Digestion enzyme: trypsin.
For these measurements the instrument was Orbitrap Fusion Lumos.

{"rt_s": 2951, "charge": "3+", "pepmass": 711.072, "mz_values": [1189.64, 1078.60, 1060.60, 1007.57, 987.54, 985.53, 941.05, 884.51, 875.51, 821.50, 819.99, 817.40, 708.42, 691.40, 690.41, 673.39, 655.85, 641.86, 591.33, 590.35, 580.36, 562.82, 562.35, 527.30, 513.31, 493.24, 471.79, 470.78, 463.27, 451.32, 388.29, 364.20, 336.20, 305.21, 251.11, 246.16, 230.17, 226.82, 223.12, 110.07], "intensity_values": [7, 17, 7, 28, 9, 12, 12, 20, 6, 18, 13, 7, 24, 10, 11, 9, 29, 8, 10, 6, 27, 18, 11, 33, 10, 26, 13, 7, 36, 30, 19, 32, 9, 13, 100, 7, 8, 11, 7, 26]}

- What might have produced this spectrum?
  (ac)-AHIEK(tmtpro)QAGELQEK(tmtpro) - confident, 99%

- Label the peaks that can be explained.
  b2 = 251.11, b5 2+ = 463.27, b6 2+ = 527.30, b3 = 364.20, y1 = 451.32, b9 2+ = 655.85, y6 = 1007.57, y2 = 580.36, b4 = 493.24, imm H = 110.07, y3 = 708.42, y10 2+ = 884.51, y4 = 821.50, b7 2+ = 562.82, y7 = 1078.60, y9 2+ = 819.99, tag ion = 305.21, y11 2+ = 941.05, y2-H2O = 562.35, y3-H2O = 690.41, y3-NH3 = 691.40, b8 2+ = 591.33, y12 3+ = 673.39, a3 = 336.20, a2 = 223.12, y7-H2O = 1060.60, y8-NH3 = 1189.64, y10-H2O 2+ = 875.51